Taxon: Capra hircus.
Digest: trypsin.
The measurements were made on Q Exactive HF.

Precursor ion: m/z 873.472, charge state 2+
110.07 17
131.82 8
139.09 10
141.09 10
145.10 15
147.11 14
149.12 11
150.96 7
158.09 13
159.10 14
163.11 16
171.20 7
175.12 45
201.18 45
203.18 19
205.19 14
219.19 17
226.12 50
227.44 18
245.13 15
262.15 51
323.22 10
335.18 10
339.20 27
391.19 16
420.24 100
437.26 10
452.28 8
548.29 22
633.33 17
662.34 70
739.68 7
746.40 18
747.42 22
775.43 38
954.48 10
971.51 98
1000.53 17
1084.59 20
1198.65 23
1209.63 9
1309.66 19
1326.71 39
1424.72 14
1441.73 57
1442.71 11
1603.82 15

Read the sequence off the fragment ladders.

Neutral mass 1744.929 Da (precursor m/z 873.472, 2+).

The y ions, taken from the C-terminus, build up from water plus a proton (19.018):
y1 175.12: +156.10 = R
y2 262.15: +87.03 = S
y3 391.19: +129.04 = E
y5 633.33: +242.14 = possibly E + L/I (order not shown)
y6 746.40: +113.07 = L/I
y8 971.51: +225.11 = possibly P + Q (order not shown)
y9 1084.59: +113.08 = L/I
y10 1198.65: +114.06 = N
y11 1326.71: +128.06 = Q
Whole peptide (MH+) minus the last y ion: 419.23 = D with the terminal +304.21

Reading the b ions from the N-terminus, with a proton (1.007) as the start:
b1 420.24: +419.23 = D with the terminal +304.21
b2 548.29: +128.05 = Q
b3 662.34: +114.05 = N
b4 775.43: +113.09 = L/I
b6 1000.53: +225.10 = possibly P + Q (order not shown)

That gives [+304.2054]-DQNL<225.10>L<242.14>ESR; these steps do not settle the rest. Leu and Ile weigh the same, so both are written L.

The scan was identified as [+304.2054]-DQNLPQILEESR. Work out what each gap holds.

The gap of 225.10 is PQ, calculated 225.111.
The gap of 242.14 is LE, calculated 242.127.
The whole peptide comes to 1744.926 Da, against 1744.929 measured.

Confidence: 0.99
Fragment matches: 175.12 -> y1 | 262.15 -> y2 | 391.19 -> y3 | 633.33 -> y5 | 746.40 -> y6 | 971.51 -> y8 | 1084.59 -> y9 | 1198.65 -> y10 | 1326.71 -> y11 | 420.24 -> b1 | 548.29 -> b2 | 662.34 -> b3 | 775.43 -> b4 | 1000.53 -> b6 | 158.09 -> y1-NH3 | 245.13 -> y2-NH3 | 954.48 -> y8-NH3 | 1309.66 -> y11-NH3 | 226.12 -> int(PQ) | 339.20 -> int(LPQ) | 452.28 -> int(LPQI)